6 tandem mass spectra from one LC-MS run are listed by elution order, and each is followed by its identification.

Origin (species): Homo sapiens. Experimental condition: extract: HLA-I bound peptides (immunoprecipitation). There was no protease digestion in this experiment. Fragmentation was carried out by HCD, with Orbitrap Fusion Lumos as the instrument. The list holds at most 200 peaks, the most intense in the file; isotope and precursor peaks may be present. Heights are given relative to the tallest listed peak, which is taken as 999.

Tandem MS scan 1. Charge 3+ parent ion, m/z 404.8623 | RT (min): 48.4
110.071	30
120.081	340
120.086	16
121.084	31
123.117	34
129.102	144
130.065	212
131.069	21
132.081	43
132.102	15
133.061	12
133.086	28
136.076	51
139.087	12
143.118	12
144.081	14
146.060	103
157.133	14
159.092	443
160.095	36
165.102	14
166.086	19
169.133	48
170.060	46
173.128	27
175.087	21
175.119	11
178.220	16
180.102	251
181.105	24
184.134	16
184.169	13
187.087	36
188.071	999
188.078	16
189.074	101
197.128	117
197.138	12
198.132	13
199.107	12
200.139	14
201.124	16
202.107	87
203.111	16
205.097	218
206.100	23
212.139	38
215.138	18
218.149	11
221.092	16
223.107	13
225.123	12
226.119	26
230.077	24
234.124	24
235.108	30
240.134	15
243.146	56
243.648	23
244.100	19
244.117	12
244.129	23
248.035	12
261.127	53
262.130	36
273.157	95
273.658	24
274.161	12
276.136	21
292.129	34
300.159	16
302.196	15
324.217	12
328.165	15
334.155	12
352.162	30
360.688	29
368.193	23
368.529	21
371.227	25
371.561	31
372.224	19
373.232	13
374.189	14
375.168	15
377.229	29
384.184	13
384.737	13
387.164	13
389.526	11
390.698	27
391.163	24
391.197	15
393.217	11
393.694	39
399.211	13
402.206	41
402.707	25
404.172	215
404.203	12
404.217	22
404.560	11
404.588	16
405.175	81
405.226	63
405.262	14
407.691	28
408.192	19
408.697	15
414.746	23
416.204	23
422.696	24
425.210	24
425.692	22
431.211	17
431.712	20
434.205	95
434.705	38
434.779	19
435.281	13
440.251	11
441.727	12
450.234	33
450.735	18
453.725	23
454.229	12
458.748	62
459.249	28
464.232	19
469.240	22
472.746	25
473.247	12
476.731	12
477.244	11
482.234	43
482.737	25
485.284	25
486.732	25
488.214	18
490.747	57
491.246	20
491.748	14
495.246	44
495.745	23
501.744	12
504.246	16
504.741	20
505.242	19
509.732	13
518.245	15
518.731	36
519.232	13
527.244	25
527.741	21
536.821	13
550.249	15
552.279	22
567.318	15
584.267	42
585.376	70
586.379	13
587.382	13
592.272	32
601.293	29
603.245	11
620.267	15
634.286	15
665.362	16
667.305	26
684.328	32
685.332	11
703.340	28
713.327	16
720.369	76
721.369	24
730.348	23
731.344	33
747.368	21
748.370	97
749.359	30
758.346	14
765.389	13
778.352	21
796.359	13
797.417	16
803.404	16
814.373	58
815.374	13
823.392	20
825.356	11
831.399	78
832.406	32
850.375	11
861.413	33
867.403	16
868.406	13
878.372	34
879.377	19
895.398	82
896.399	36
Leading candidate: IM(+15.99)KDKDNFW
Est. probability: 0.98
PTMs: oxidation on M2 | Chemical formula: C55H81N13O16S | Monoisotopic mass: 1211.5645 Da | Matched intensity: 21% | Cleavages seen: 6 of 8 | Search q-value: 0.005 | Protein match: Actin-related protein 2 (ACTR2, P61160) | Precursor neutral mass: 1211.565 Da
Peak assignments:
imm F: 120.081
imm F iso1: 121.084
imm W: 159.092
imm W iso1: 160.095
y1-18: 187.087
b2-64: 197.128
b2-64 iso1: 198.132
y1: 205.097
y1 iso1: 206.100
b4-17^2: 244.117
b2: 261.127
y2-18: 334.155
y2: 352.162
internal KDK: 372.224
b6^2: 374.189
internal M(+15.99)KD: 391.163
b7-17^2: 422.696
b7^2: 431.211
b4-64: 440.251
y7^2: 476.731
b4: 504.246
b8^2: 504.741
internal KDNF: 505.242
y8-64^2: 518.245
y8^2: 550.249
b6-17: 730.348
b6: 747.368
b7-64: 797.417
b7: 861.413

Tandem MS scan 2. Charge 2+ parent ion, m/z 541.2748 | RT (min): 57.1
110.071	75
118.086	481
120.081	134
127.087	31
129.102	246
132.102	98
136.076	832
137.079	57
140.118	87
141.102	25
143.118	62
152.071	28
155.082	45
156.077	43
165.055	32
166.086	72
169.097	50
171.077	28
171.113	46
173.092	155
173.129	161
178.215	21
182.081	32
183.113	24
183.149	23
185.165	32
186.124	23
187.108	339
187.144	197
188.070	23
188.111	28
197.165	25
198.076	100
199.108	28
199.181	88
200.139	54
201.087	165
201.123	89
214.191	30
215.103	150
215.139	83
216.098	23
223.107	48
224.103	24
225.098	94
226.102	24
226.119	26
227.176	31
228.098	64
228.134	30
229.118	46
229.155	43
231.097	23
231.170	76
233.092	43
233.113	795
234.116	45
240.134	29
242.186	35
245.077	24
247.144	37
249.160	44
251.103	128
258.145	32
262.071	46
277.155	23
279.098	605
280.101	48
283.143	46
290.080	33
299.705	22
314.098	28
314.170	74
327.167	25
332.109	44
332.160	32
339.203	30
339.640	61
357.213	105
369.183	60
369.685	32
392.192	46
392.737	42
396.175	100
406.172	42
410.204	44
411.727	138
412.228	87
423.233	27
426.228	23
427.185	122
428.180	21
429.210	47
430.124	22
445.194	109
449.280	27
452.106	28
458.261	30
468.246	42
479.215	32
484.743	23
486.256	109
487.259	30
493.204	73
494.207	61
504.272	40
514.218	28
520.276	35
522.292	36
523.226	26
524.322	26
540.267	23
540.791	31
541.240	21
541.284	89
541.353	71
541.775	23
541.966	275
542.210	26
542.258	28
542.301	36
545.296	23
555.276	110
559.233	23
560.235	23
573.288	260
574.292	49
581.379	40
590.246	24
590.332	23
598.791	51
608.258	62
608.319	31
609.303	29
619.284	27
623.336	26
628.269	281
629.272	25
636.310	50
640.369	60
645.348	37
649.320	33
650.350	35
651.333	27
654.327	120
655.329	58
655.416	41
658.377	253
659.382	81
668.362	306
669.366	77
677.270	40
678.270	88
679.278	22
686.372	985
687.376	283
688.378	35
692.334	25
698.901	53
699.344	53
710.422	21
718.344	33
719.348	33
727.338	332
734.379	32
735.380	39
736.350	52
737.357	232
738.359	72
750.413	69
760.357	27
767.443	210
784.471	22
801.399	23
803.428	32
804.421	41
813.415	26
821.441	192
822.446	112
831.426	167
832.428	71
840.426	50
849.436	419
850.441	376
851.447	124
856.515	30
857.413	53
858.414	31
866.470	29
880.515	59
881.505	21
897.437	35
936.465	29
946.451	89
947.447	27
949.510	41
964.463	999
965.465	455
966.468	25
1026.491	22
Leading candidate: KLDESIYDV
Est. probability: 0.99
PTMs: none | Chemical formula: C48H76N10O18 | Monoisotopic mass: 1080.5339 Da | Matched intensity: 54% | Cleavages seen: 7 of 8 | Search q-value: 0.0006 | Protein match: Striatin-3 (STRN3, Q13033) | Precursor neutral mass: 1080.535 Da
Peak assignments:
y1: 118.086
imm Y: 136.076
imm Y iso1: 137.079
internal SI-28: 173.129
internal SI-18: 183.113
internal SI: 201.123
a2: 214.191
y2-18: 215.103
internal LD: 229.118
y2: 233.113
y2 iso1: 234.116
b2: 242.186
internal DE: 245.077
internal IY-28: 249.160
internal YD-28: 251.103
internal IY: 277.155
internal YD: 279.098
internal YD iso1: 280.101
internal DES-18: 314.098
internal DES: 332.109
b3-18: 339.203
b3: 357.213
y3: 396.175
internal LDES: 445.194
a4: 458.261
b4-18: 468.246
internal SIYD: 479.215
b4: 486.256
b4 iso1: 487.259
a5: 545.296
b5-18: 555.276
b5: 573.288
b5 iso1: 574.292
a6: 658.377
a6 iso1: 659.382
b6-18: 668.362
b6-18 iso1: 669.366
b6: 686.372
b6 iso1: 687.376
b6 iso2: 688.378
a7: 821.441
a7 iso1: 822.446
b7-18: 831.426
b7-18 iso1: 832.428
b7: 849.436
b7 iso1: 850.441
b7 iso2: 851.447
a8: 936.465
b8-18: 946.451
b8-18 iso1: 947.447
b8: 964.463
b8 iso1: 965.465
b8 iso2: 966.468

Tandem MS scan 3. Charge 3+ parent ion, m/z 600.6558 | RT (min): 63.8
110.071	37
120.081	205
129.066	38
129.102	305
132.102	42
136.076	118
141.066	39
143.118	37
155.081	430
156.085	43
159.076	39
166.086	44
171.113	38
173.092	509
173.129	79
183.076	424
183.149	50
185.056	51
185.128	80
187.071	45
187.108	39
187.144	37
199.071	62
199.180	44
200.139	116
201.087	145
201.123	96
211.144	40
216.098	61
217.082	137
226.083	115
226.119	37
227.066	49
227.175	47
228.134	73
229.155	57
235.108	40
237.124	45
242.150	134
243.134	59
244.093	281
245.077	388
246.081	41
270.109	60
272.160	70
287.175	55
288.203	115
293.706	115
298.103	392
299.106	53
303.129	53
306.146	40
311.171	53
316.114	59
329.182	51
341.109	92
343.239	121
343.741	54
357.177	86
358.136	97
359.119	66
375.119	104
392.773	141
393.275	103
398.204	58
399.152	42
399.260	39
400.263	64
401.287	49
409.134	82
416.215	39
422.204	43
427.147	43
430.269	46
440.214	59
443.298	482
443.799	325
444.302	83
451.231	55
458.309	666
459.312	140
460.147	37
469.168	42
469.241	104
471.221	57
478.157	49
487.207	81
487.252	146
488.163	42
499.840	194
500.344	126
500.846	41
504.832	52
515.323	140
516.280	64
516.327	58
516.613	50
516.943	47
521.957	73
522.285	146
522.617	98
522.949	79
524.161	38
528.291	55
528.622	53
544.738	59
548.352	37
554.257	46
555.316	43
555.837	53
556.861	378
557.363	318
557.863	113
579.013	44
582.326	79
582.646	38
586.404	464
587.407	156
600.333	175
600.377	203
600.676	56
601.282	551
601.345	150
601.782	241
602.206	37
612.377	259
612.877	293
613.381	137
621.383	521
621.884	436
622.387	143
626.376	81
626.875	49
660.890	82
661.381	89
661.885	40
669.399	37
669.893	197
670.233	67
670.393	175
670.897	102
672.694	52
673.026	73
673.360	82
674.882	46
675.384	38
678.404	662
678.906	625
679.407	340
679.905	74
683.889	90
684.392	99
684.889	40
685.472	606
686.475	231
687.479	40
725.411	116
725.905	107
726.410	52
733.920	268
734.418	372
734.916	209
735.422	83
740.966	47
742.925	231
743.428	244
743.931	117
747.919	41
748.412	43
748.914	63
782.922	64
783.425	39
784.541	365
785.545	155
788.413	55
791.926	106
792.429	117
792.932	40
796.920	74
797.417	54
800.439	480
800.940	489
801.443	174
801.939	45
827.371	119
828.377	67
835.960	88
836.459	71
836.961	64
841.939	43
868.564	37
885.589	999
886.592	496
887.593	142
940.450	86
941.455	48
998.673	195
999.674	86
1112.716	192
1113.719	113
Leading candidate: EADENENITVVKGIRL
Est. probability: 0.99
PTMs: none | Chemical formula: C76H130N22O28 | Monoisotopic mass: 1798.9425 Da | Matched intensity: 70% | Cleavages seen: 15 of 15 | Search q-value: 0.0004 | Protein match: MICOS complex subunit MIC19 (CHCHD3, Q9NX63) | Precursor neutral mass: 1798.946 Da
Peak assignments:
y1: 132.102
internal GI-28: 143.118
internal AD-28: 159.076
internal GI: 171.113
a2: 173.092
internal TV-28: 173.129
b2-18: 183.076
internal AD: 187.071
internal NI-28: 200.139
b2: 201.087
internal TV: 201.123
internal EN-28: 216.098
internal DE-28: 217.082
internal EN-18: 226.083
internal DE-18: 227.066
internal NI: 228.134
internal EN: 244.093
internal DE: 245.077
internal DE iso1: 246.081
y2: 288.203
y5^2: 293.706
b3-18: 298.103
b3-18 iso1: 299.106
internal NIT-18: 311.171
b3: 316.114
internal NIT: 329.182
internal DEN-18: 341.109
y6^2: 343.239
y6^2 iso1: 343.741
internal ENI: 357.177
internal NEN: 358.136
internal DEN: 359.119
y7^2: 392.773
y7^2 iso1: 393.275
y3: 401.287
b4-18: 427.147
y8^2: 443.298
y8^2 iso1: 443.799
y8^2 iso2: 444.302
y4: 458.309
y4 iso1: 459.312
internal NENI: 471.221
internal DENE: 488.163
y9^2: 499.840
y9^2 iso1: 500.344
y9^2 iso2: 500.846
y10-17^2: 548.352
y10^2: 556.861
y10^2 iso1: 557.363
y10^2 iso2: 557.863
y5: 586.404
y5 iso1: 587.407
y11-18^2: 612.377
y11-18^2 iso1: 612.877
y11-18^2 iso2: 613.381
y11^2: 621.383
y11^2 iso1: 621.884
y11^2 iso2: 622.387
y12-18^2: 669.399
y12-17^2: 669.893
y12-17^2 iso1: 670.393
y12-17^2 iso2: 670.897
y12^2: 678.404
y12^2 iso1: 678.906
y12^2 iso2: 679.407
y12^2 iso3: 679.905
y6: 685.472
y6 iso1: 686.475
y6 iso2: 687.479
y13-18^2: 733.920
y13-17^2: 734.418
y13-17^2 iso1: 734.916
y13-17^2 iso2: 735.422
y13^2: 742.925
y13^2 iso1: 743.428
y13^2 iso2: 743.931
y7: 784.541
y7 iso1: 785.545
y14-17^2: 791.926
y14-17^2 iso1: 792.429
y14-17^2 iso2: 792.932
y14^2: 800.439
y14^2 iso1: 800.940
y14^2 iso2: 801.443
y14^2 iso3: 801.939
y15^2: 835.960
y15^2 iso1: 836.459
y15^2 iso2: 836.961
y8-17: 868.564
y8: 885.589
y8 iso1: 886.592
y8 iso2: 887.593
y9: 998.673
y9 iso1: 999.674
y10: 1112.716
y10 iso1: 1113.719

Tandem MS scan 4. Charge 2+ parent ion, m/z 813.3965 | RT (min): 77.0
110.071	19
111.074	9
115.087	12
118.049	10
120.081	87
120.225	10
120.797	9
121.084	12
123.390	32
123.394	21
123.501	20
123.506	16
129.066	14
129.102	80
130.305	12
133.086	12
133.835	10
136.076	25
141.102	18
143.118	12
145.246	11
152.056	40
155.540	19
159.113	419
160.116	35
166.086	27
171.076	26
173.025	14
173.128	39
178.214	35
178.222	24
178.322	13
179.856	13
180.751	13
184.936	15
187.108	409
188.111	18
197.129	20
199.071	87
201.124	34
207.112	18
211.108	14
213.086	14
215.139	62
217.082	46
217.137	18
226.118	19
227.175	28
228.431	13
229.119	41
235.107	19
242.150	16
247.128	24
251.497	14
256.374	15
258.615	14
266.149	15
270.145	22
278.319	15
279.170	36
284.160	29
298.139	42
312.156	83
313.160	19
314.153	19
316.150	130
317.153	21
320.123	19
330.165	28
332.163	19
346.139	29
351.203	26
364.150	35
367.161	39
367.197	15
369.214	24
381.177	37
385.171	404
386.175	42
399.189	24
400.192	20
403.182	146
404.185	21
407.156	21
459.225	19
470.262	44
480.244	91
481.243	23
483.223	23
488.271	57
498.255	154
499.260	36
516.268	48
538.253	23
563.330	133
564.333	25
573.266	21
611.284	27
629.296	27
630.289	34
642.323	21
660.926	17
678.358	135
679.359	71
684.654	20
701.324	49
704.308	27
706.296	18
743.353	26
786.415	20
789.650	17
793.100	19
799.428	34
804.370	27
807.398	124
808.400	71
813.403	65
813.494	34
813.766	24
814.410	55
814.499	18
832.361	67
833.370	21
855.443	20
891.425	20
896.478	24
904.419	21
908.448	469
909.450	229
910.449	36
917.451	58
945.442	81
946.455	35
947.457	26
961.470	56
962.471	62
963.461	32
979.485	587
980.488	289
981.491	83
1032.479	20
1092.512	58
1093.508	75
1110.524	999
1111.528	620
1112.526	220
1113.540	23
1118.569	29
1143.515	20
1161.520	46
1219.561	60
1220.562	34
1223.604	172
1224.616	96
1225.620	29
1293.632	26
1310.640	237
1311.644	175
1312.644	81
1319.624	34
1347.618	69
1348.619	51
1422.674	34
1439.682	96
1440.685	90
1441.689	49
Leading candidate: SVESIMATEDRQLF
Est. probability: 0.99
PTMs: none | Chemical formula: C69H112N18O25S | Monoisotopic mass: 1624.7767 Da | Matched intensity: 76% | Cleavages seen: 12 of 13 | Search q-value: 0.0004 | Protein match: Carbamoyl-phosphate synthase [ammonia], mitochondrial (CPS1, P31327) | Precursor neutral mass: 1624.778 Da
Peak assignments:
imm F: 120.081
imm F iso1: 121.084
a2: 159.113
a2 iso1: 160.116
y1: 166.086
internal SI-28: 173.128
b2: 187.108
b2 iso1: 188.111
internal ES-18: 199.071
internal SI: 201.124
internal VE-18: 211.108
internal ES: 217.082
internal VE: 229.119
internal QL: 242.150
y2: 279.170
b3-18: 298.139
internal ESI-18: 312.156
internal ESI-18 iso1: 313.160
internal SIM-18: 314.153
b3: 316.150
b3 iso1: 317.153
internal ESI: 330.165
internal SIM: 332.163
b4-18: 385.171
b4-18 iso1: 386.175
internal DRQ: 400.192
b4: 403.182
b4 iso1: 404.185
a5: 488.271
b5-18: 498.255
b5-18 iso1: 499.260
b5: 516.268
y4: 563.330
y4 iso1: 564.333
b6-18: 629.296
y5: 678.358
y5 iso1: 679.359
y6: 807.398
y6 iso1: 808.400
y7-17: 891.425
y7: 908.448
y7 iso1: 909.450
y7 iso2: 910.449
y8-18: 961.470
y8-18 iso1: 962.471
y8: 979.485
y8 iso1: 980.488
y8 iso2: 981.491
y9-18: 1092.512
y9-18 iso1: 1093.508
y9: 1110.524
y9 iso1: 1111.528
y9 iso2: 1112.526
b11: 1219.561
b11 iso1: 1220.562
y10: 1223.604
y10 iso1: 1224.616
y10 iso2: 1225.620
y11: 1310.640
y11 iso1: 1311.644
y11 iso2: 1312.644
a12: 1319.624
b12: 1347.618
b12 iso1: 1348.619
y12: 1439.682
y12 iso1: 1440.685
y12 iso2: 1441.689

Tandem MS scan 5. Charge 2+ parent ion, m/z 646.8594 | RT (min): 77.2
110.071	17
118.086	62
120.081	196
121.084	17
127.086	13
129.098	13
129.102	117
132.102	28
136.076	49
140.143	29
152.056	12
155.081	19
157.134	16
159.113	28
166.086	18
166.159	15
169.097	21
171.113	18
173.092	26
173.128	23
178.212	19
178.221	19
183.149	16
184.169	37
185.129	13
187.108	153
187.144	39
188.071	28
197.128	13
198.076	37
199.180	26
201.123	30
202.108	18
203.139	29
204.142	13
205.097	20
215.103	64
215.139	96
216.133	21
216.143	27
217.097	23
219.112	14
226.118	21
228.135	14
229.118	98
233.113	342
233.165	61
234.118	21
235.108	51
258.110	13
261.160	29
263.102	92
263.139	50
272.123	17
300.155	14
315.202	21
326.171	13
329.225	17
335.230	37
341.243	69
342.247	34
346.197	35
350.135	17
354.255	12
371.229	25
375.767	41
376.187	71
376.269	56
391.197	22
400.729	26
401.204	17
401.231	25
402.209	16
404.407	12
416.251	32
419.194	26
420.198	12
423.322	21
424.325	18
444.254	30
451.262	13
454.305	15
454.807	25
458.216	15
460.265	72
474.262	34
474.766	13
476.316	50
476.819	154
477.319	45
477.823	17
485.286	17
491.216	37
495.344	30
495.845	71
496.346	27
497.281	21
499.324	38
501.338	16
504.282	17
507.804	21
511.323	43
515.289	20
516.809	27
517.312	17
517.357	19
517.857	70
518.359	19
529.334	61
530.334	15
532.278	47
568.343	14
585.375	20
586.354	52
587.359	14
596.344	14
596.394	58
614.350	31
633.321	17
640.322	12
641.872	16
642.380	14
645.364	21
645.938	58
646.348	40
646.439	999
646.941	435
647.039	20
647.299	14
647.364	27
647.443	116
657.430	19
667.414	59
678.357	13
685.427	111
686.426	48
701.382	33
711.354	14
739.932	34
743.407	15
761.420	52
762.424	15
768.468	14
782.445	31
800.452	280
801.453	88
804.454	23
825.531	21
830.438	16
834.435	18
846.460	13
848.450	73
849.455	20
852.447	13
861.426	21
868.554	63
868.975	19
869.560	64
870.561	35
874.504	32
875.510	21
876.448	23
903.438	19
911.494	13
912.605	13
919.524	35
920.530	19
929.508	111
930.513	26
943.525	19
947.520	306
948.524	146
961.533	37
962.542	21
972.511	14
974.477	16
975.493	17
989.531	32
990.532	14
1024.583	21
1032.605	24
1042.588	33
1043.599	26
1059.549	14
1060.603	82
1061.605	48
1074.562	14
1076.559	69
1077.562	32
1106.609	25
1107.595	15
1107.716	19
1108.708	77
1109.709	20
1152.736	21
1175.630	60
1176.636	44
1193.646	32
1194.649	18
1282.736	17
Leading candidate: VSKTLGVDFIDV
Est. probability: 0.99
PTMs: none | Chemical formula: C59H97N13O19 | Monoisotopic mass: 1291.7024 Da | Matched intensity: 42% | Cleavages seen: 11 of 11 | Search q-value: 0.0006 | Protein match: Carbamoyl-phosphate synthase [ammonia], mitochondrial (CPS1, P31327) | Precursor neutral mass: 1291.704 Da
Peak assignments:
y1: 118.086
imm F: 120.081
imm F iso1: 121.084
a2: 159.113
b2-18: 169.097
internal LG: 171.113
b2: 187.108
internal TL-28: 187.144
internal TL-18: 197.128
internal ID-28: 201.123
y2-18: 215.103
internal TL: 215.139
internal SK: 216.133
internal TL iso1: 216.143
internal ID: 229.118
y2: 233.113
internal FI-28: 233.165
y2 iso1: 234.118
internal DF-28: 235.108
internal FI: 261.160
internal DF: 263.102
internal GVD: 272.123
b3: 315.202
y3: 346.197
internal TLGV: 371.229
internal DFI: 376.187
b8^2: 400.729
b8^2 iso1: 401.231
b4: 416.251
internal GVDF: 419.194
internal GVDF iso1: 420.198
b9^2: 474.262
b9^2 iso1: 474.766
internal DFID: 491.216
a5: 501.338
b5-18: 511.323
b5: 529.334
b5 iso1: 530.334
b6-18: 568.343
b6: 586.354
b6 iso1: 587.359
a7: 657.430
b7-18: 667.414
b7: 685.427
b7 iso1: 686.426
b8-18: 782.445
b8: 800.452
b8 iso1: 801.453
a9: 919.524
a9 iso1: 920.530
b9-18: 929.508
b9-18 iso1: 930.513
b9: 947.520
b9 iso1: 948.524
a10: 1032.605
b10-18: 1042.588
b10-18 iso1: 1043.599
b10: 1060.603
b10 iso1: 1061.605
y10: 1106.609
b11: 1175.630
b11 iso1: 1176.636
y11: 1193.646
y11 iso1: 1194.649

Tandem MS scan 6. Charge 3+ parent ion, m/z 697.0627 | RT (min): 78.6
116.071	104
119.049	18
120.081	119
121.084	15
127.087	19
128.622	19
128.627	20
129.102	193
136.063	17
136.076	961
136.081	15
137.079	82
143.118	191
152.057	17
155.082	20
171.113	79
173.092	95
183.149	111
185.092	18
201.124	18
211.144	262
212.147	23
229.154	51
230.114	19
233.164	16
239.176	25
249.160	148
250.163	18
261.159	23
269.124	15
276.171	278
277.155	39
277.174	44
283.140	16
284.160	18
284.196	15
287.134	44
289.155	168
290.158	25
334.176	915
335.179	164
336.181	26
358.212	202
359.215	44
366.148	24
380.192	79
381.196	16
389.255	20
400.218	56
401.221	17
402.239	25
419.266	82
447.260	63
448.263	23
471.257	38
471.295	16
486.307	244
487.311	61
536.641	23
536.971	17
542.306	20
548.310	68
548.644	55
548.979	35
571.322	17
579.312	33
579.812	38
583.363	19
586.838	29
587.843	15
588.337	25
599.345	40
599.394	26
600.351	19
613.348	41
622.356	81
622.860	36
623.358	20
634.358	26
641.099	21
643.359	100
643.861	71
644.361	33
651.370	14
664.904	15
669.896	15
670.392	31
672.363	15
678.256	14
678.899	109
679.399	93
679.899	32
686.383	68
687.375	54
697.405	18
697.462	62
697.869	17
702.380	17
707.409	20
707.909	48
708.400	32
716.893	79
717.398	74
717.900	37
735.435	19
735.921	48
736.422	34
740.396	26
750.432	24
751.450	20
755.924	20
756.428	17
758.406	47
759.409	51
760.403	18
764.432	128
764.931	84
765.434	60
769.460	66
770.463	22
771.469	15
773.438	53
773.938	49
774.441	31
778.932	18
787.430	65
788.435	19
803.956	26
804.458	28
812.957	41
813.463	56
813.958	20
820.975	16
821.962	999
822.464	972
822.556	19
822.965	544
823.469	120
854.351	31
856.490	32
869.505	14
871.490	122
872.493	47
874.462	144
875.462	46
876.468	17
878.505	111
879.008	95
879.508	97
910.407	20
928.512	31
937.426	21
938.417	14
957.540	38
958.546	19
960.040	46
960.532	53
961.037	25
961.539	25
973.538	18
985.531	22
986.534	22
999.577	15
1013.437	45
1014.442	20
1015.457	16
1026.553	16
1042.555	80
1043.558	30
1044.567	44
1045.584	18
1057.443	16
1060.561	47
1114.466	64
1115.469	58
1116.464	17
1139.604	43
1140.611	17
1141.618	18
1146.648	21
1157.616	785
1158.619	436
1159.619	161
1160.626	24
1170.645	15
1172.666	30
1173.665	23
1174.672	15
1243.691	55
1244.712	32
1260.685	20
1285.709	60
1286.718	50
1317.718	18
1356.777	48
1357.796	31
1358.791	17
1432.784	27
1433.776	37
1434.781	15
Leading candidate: GLYLPLFKPSVSTSKAIGGGP
Est. probability: 0.99
PTMs: none | Chemical formula: C98H157N23O27 | Monoisotopic mass: 2088.1619 Da | Matched intensity: 75% | Cleavages seen: 18 of 20 | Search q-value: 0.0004 | Protein match: Electrogenic aspartate/glutamate antiporter SLC25A13, mitochondrial (SLC25A13, Q9UJS0) | Precursor neutral mass: 2088.166 Da
Peak assignments:
y1: 116.071
imm F: 120.081
imm F iso1: 121.084
imm Y: 136.076
imm Y iso1: 137.079
a2: 143.118
y2-18: 155.082
b2: 171.113
y2: 173.092
internal LP-28: 183.149
internal PS: 185.092
internal LP: 211.144
internal LP iso1: 212.147
y3: 230.114
internal LF-28: 233.164
internal LY-28: 249.160
internal LY-28 iso1: 250.163
internal LF: 261.159
y4-18: 269.124
internal FK: 276.171
internal LY: 277.155
internal FK iso1: 277.174
internal PSV: 284.160
y4: 287.134
b3: 334.176
b3 iso1: 335.179
b3 iso2: 336.181
internal PLF: 358.212
internal PLF iso1: 359.215
internal LFK: 389.255
y5: 400.218
y5 iso1: 401.221
a4: 419.266
b4: 447.260
b4 iso1: 448.263
y6: 471.257
internal LPLF: 471.295
internal PLFK: 486.307
internal PLFK iso1: 487.311
y13^2: 579.312
y13^2 iso1: 579.812
internal PLFKP: 583.363
y14-18^2: 634.358
y14^2: 643.359
y14^2 iso1: 643.861
y14^2 iso2: 644.361
internal PLFKPS: 670.392
y8: 686.383
y15^2: 716.893
y15^2 iso1: 717.398
y15^2 iso2: 717.900
y16-18^2: 764.432
y16-18^2 iso1: 764.931
y16-18^2 iso2: 765.434
y16^2: 773.438
y16^2 iso1: 773.938
y16^2 iso2: 774.441
y9: 787.430
y9 iso1: 788.435
b7: 804.458
y17-18^2: 812.957
y17-18^2 iso1: 813.463
y17-18^2 iso2: 813.958
y17^2: 821.962
y17^2 iso1: 822.464
y17^2 iso2: 822.965
y17^2 iso3: 823.469
y18-18^2: 869.505
y10: 874.462
y10 iso1: 875.462
y10 iso2: 876.468
y18^2: 878.505
y18^2 iso1: 879.008
y18^2 iso2: 879.508
y19^2: 960.040
y11: 973.538
y12-18: 1042.555
y12-18 iso1: 1043.558
y12: 1060.561
y13-18: 1139.604
y13-18 iso1: 1140.611
y13-18 iso2: 1141.618
y13: 1157.616
y13 iso1: 1158.619
y13 iso2: 1159.619
y13 iso3: 1160.626
y14: 1285.709
y14 iso1: 1286.718
y15: 1432.784
y15 iso1: 1433.776
y15 iso2: 1434.781